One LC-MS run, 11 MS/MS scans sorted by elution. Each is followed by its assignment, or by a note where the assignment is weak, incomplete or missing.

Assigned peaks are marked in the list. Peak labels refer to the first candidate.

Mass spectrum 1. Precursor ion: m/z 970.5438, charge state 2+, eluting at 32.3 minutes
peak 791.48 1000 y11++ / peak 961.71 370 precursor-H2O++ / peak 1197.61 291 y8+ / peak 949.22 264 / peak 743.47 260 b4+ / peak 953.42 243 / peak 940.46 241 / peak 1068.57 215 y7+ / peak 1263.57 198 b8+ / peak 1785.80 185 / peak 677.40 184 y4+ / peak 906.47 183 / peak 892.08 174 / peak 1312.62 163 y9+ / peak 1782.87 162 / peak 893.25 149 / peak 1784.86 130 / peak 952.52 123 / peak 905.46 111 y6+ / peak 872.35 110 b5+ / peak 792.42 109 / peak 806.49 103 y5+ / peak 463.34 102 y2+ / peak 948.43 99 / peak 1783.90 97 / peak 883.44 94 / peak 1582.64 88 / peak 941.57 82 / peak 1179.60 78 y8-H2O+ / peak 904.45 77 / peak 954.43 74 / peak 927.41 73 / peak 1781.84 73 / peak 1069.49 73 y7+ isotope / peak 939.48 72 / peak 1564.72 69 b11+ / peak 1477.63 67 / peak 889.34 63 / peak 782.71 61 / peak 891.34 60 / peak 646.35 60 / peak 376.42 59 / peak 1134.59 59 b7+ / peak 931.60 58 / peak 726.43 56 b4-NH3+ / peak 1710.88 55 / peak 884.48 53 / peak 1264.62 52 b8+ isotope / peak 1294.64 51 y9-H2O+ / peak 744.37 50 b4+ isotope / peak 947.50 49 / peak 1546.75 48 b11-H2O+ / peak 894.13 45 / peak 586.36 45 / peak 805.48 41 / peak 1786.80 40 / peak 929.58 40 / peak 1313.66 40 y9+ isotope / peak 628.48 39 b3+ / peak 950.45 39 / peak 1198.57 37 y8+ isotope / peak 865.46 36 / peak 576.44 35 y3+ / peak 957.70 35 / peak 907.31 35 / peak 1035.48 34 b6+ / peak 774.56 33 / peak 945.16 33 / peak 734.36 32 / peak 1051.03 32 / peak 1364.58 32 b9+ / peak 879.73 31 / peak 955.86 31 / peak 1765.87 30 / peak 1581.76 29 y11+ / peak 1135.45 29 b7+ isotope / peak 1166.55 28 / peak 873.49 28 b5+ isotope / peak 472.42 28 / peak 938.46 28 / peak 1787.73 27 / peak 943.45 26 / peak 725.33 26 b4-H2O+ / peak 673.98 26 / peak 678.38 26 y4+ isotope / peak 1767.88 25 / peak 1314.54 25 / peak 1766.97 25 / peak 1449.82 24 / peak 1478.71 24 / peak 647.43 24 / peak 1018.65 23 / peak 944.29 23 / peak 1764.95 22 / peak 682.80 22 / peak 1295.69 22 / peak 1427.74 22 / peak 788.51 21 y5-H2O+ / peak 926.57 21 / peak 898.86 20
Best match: (tmt)-EIRDEYVETLSK(tmt), 0.99

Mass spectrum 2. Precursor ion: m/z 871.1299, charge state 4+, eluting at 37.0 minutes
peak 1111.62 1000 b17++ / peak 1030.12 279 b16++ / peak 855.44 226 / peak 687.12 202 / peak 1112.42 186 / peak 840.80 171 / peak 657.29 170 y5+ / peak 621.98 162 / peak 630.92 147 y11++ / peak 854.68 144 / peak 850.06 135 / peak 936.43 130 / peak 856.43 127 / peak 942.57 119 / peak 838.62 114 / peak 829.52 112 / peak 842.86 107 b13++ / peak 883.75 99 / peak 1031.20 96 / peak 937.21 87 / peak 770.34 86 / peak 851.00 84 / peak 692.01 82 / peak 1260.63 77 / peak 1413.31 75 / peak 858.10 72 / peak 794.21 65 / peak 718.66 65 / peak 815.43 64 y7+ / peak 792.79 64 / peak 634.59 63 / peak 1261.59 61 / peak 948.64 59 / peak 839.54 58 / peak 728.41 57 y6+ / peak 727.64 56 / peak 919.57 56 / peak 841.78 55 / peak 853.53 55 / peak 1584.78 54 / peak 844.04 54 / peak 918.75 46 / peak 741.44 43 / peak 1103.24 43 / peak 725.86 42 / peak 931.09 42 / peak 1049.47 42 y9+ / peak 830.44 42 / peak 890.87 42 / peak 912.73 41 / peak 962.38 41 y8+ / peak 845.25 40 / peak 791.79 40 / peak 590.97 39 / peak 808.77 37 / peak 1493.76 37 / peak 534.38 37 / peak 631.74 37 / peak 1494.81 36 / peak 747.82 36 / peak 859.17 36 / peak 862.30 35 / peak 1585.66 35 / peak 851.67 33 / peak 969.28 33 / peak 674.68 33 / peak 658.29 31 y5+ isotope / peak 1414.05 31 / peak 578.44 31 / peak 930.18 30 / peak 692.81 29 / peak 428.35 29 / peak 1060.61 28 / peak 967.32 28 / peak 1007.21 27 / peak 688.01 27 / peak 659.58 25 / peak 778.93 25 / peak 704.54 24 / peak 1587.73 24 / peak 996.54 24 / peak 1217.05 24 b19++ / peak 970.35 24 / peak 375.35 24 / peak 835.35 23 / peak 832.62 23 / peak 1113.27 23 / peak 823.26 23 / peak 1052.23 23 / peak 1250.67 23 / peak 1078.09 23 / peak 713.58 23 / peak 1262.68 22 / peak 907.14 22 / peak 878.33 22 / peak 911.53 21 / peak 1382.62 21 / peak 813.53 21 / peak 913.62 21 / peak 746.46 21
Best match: (tmt)-DGPMC(nem)M(ox)HDNQGGAPNYYPNSFSAPEQQR, 0.65 / (tmt)-DGPM(ox)C(nem)MHDNQGGAPNYYPNSFSAPEQQR, 0.25
Too few site-determining ions to place the modification firmly.

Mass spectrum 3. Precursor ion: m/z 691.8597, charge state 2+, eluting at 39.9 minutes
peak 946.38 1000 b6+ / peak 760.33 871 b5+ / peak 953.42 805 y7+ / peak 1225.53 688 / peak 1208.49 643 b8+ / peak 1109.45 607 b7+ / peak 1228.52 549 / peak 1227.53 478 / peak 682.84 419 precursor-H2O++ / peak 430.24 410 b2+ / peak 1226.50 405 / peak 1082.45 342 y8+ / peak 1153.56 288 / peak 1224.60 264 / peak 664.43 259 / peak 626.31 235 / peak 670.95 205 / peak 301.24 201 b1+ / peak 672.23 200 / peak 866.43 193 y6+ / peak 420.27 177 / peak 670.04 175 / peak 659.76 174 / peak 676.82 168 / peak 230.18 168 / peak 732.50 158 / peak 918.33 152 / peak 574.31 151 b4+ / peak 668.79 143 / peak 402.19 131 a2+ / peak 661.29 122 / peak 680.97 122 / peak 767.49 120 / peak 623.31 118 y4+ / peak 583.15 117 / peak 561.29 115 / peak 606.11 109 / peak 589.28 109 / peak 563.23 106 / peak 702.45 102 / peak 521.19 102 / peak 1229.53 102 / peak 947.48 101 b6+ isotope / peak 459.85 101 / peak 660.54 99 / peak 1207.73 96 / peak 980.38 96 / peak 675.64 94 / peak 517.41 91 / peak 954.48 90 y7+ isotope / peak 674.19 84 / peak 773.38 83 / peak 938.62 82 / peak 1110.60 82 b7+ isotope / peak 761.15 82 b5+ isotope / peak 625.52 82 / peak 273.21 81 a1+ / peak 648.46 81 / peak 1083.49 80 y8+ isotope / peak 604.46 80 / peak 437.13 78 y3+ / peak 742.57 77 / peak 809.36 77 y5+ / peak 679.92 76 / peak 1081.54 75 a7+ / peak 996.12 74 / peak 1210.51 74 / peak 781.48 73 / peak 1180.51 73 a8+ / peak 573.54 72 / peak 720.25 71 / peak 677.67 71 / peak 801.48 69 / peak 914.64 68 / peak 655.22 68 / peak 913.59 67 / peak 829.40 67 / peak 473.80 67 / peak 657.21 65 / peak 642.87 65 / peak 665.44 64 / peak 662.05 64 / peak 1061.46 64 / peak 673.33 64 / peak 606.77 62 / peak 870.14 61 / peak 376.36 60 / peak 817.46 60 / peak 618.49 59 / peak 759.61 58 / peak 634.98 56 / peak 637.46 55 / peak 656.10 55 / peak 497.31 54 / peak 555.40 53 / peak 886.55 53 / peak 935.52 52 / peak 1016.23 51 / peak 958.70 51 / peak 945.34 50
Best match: (tmt)-AESGWWYVR, 0.99

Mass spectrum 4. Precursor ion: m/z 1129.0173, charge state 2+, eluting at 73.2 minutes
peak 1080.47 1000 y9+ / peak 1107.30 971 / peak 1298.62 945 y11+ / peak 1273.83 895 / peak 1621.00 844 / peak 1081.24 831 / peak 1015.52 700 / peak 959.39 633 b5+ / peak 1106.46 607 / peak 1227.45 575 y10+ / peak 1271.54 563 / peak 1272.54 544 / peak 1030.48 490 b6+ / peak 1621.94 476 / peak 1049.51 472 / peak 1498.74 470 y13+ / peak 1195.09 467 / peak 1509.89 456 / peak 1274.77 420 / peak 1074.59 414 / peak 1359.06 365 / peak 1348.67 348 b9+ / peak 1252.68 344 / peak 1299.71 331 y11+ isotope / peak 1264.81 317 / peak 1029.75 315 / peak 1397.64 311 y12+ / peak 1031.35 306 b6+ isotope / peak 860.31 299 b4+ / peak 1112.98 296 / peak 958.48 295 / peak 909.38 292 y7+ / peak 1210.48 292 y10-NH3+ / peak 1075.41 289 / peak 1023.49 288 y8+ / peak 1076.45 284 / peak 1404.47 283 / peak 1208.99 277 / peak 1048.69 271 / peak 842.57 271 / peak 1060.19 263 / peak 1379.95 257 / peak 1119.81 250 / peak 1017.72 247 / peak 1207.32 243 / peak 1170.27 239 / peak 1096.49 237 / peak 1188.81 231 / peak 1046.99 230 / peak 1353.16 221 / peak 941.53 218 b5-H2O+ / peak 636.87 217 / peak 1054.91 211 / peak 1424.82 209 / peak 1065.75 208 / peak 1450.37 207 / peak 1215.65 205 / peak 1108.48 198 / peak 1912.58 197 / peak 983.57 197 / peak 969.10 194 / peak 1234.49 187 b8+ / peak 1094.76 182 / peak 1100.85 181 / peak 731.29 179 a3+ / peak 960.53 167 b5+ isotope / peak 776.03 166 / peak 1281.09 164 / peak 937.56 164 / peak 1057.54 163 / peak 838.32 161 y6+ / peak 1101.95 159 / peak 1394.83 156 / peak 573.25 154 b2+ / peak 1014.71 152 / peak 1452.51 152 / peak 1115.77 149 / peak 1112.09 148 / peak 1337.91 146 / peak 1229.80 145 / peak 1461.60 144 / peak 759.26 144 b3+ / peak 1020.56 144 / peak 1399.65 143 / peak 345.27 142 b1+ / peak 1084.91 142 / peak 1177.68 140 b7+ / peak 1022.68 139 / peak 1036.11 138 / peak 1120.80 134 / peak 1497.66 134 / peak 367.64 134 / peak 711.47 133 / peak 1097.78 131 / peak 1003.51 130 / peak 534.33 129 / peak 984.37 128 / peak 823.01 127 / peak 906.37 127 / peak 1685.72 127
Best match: (tmt)-DC(nem)WTVAFGNAYNQEER, 0.99

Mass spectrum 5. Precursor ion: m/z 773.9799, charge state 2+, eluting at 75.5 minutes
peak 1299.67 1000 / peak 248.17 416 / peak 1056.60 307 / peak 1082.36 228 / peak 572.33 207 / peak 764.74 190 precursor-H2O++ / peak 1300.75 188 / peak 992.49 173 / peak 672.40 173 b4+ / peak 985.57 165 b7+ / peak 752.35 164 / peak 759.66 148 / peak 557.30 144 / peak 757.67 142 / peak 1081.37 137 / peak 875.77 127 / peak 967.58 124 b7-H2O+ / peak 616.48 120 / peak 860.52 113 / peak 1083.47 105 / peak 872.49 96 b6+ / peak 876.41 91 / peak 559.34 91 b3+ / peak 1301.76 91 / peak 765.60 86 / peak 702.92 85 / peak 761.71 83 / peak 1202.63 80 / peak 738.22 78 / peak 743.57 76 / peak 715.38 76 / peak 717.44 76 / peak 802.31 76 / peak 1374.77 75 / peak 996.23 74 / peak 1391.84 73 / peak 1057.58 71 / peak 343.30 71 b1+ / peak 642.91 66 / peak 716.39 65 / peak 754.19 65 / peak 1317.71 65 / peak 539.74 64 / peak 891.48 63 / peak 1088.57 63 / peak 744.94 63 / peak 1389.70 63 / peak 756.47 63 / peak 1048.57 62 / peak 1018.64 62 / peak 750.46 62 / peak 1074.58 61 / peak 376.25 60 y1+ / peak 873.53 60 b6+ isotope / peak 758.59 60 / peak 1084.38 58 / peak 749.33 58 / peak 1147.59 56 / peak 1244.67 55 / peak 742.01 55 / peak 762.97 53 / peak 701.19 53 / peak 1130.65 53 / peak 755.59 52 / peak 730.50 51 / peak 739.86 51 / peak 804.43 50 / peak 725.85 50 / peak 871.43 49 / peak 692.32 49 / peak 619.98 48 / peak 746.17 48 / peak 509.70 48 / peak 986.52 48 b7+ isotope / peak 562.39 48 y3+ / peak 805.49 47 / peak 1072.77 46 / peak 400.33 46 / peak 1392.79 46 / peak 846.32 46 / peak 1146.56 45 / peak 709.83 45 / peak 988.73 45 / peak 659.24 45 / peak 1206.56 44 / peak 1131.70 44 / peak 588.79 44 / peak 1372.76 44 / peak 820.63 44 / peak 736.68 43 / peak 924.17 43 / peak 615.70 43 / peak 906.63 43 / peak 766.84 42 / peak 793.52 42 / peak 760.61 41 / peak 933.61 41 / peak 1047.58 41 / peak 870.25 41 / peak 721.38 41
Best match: (tmt)-ISELEALVSK(tmt), 0.90

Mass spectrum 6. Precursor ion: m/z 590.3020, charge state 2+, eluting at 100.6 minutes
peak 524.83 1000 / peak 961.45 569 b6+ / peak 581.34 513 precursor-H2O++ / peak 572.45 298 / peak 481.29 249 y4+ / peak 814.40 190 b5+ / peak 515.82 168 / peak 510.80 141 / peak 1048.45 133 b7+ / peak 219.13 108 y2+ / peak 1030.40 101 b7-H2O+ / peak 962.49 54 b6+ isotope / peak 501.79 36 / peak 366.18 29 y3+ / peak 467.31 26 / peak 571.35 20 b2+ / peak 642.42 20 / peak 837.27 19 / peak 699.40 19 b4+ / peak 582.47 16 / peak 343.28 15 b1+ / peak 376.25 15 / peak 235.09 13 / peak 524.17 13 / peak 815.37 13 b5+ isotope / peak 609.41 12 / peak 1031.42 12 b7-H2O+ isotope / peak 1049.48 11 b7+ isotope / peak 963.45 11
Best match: (tmt)-IC(nem)AGDFSL, 0.99

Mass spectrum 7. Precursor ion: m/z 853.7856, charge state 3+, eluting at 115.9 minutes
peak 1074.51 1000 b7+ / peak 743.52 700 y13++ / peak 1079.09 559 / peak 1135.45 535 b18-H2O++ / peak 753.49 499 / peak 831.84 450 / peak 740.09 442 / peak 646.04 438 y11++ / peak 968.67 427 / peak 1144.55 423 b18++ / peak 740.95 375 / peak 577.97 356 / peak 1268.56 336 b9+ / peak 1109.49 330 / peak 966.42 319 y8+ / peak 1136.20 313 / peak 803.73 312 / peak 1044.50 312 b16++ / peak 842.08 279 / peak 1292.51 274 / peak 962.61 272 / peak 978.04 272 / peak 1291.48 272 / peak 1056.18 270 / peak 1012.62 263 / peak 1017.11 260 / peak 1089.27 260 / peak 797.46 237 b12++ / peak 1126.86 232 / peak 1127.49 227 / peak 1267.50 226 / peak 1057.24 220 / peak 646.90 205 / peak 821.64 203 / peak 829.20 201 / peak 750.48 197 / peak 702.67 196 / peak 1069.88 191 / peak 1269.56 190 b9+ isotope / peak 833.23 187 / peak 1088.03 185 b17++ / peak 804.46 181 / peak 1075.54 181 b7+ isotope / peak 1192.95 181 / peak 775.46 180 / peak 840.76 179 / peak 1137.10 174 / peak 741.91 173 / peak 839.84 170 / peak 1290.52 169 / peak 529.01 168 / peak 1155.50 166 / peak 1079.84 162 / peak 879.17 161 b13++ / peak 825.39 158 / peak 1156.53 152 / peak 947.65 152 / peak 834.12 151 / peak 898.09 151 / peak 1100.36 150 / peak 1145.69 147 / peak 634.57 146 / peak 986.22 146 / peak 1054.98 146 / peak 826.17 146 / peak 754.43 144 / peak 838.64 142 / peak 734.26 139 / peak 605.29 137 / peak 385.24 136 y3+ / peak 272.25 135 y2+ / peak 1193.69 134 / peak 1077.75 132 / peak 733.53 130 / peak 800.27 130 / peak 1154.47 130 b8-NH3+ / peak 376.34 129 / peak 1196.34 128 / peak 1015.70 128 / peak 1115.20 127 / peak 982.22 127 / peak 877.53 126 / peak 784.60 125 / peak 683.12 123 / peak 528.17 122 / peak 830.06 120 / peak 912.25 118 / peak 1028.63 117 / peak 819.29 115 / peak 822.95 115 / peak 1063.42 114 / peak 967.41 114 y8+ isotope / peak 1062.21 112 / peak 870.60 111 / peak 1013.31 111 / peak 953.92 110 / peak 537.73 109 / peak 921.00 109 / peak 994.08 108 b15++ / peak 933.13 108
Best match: (tmt)-FM(ox)PEPNLPPLVLYDDTSLPR, 0.90

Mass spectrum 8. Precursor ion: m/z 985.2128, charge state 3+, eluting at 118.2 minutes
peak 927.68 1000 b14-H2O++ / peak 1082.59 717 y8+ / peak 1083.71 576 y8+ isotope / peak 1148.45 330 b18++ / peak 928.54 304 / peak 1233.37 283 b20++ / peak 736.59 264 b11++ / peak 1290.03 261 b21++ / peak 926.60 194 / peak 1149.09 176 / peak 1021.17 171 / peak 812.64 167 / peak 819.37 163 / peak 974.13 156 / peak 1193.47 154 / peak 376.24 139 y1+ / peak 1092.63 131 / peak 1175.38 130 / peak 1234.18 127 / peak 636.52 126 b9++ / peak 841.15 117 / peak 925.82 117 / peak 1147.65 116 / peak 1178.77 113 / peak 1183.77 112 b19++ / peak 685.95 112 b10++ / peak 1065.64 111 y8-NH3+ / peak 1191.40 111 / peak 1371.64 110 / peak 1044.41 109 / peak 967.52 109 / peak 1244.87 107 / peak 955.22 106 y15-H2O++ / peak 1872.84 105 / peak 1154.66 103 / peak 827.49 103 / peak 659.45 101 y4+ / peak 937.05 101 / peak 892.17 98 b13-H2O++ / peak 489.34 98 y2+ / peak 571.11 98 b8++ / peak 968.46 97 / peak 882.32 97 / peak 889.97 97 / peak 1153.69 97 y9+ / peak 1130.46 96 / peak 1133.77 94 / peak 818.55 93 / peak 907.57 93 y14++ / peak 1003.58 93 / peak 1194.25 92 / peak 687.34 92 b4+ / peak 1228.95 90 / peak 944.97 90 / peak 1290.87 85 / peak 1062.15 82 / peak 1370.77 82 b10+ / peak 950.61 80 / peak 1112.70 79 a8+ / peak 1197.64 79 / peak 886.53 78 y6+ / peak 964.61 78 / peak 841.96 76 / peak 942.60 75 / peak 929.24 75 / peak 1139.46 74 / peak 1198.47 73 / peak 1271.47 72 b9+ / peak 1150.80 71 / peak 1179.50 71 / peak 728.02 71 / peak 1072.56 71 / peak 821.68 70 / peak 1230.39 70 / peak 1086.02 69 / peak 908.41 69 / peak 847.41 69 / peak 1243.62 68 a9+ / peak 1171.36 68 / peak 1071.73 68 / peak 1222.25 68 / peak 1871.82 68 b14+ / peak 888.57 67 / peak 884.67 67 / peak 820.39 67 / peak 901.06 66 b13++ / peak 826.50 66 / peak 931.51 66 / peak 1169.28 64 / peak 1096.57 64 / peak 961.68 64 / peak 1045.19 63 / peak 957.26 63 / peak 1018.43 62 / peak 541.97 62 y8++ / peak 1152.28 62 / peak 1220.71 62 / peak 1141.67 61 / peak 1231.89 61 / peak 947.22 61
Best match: (ac)-ASEK(tmt)PQDLMVTC(nem)TAPVNIAVIK(tmt), 0.99

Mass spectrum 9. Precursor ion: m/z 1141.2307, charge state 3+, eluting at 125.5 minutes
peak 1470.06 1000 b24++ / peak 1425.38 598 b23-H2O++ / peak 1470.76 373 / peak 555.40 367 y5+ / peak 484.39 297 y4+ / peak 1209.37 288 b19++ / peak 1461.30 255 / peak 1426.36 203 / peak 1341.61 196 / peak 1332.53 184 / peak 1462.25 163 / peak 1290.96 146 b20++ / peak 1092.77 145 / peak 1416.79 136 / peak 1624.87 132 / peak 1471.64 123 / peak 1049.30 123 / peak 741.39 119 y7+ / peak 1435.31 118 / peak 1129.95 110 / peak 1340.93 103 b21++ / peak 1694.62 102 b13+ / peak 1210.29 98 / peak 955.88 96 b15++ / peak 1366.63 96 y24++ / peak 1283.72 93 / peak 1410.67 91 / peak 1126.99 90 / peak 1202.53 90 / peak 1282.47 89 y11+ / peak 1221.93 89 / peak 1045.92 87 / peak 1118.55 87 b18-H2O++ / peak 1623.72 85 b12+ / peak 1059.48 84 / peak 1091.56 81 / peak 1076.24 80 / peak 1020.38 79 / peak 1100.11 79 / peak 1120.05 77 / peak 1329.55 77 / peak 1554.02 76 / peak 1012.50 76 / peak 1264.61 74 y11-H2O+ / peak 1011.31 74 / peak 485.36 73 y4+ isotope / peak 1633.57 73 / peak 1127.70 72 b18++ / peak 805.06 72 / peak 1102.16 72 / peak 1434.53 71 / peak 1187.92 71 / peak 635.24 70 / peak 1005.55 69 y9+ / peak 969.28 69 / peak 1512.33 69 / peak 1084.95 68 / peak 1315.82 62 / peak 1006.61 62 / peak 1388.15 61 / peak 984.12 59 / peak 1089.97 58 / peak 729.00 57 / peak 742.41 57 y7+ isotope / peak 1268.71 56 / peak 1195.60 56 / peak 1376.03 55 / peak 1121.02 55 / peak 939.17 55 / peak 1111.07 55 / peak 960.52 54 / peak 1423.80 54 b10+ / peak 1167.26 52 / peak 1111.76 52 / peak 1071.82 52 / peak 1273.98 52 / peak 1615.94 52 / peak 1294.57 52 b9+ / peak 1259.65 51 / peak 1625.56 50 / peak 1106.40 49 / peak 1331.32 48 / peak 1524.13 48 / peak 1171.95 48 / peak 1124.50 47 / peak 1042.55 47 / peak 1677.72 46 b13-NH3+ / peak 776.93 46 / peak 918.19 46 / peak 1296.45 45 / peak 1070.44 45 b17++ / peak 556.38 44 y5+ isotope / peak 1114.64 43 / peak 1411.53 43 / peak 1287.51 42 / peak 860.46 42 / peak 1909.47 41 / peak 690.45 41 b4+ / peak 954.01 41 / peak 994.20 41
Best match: (tmt)-NQAFIEM(ox)NTEEAANTMVNYYTSVAPVLR, 0.90

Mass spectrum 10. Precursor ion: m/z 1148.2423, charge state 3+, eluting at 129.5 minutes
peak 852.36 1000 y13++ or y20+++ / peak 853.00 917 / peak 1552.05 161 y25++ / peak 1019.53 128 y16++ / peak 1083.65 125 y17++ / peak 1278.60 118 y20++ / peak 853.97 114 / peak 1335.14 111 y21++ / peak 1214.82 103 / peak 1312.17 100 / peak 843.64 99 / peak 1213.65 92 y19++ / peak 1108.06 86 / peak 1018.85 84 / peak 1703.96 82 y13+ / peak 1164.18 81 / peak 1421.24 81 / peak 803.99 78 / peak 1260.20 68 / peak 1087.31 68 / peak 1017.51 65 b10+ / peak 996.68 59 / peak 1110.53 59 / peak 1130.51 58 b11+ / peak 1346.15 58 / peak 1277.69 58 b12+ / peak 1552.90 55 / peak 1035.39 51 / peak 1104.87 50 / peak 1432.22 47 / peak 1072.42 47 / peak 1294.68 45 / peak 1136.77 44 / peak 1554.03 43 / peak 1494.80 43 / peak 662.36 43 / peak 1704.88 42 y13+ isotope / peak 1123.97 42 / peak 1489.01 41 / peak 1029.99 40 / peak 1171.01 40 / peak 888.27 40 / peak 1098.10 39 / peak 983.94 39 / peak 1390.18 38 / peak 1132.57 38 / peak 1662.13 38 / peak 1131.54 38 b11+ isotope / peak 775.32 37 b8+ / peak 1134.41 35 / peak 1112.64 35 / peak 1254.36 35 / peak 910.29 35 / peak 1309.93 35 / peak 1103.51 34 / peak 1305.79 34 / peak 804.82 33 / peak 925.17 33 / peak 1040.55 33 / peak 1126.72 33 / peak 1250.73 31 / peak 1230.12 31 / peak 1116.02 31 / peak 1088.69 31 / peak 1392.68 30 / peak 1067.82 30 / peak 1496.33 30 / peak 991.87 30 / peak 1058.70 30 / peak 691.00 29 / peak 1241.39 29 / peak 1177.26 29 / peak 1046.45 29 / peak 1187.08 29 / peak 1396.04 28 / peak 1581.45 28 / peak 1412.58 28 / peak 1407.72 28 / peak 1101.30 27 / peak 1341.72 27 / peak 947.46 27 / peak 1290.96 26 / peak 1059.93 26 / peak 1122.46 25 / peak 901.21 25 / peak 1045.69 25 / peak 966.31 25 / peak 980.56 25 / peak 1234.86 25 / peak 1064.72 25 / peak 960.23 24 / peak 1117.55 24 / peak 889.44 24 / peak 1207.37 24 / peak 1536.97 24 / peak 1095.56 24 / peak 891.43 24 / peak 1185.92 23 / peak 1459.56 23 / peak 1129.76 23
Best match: (ac)-AAGVDFGDLELFEAFDPPEESTPK(tmt)PVHTR, 0.99

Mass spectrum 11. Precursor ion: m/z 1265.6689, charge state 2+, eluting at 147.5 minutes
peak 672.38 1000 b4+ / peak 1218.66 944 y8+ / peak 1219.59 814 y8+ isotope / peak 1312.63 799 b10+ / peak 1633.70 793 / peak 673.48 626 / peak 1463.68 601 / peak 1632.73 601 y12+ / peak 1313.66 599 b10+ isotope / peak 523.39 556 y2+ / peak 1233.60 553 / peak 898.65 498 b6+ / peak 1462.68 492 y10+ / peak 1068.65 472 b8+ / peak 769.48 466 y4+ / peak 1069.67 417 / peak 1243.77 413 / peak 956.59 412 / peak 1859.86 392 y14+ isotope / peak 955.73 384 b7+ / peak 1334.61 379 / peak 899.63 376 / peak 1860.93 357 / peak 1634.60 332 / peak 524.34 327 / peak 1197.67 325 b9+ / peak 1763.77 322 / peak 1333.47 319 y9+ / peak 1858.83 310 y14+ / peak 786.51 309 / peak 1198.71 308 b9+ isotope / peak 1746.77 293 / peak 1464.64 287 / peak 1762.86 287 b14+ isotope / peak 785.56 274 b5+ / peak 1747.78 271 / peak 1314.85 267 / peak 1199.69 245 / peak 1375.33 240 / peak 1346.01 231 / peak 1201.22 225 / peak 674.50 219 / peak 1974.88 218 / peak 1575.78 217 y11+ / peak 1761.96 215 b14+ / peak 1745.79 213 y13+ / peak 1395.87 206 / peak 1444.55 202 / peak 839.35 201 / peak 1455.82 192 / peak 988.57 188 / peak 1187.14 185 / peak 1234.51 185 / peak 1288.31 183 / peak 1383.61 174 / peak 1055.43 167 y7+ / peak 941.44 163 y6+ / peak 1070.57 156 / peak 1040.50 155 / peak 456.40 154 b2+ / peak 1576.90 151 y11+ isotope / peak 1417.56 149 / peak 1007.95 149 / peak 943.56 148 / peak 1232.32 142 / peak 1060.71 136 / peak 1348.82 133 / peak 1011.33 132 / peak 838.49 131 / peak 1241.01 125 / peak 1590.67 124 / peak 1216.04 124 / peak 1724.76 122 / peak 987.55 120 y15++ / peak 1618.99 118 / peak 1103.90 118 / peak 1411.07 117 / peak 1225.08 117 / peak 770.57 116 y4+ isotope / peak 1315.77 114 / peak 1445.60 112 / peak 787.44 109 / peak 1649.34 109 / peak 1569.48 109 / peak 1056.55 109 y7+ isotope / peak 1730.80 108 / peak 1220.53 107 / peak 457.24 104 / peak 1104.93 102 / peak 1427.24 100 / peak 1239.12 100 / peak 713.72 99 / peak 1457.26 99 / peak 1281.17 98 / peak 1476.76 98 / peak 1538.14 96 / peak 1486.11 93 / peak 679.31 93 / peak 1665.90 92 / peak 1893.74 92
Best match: (tmt)-LLTDILGIEDYNGDMDFK(tmt), 0.99

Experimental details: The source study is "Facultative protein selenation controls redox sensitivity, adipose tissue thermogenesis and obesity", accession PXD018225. Sample from Mus musculus. Protease: trypsin. The mass spectrometer used was LTQ Orbitrap Velos, with CID as the fragmentation method. Fragment masses are of low resolution, good to about 0.5 m/z.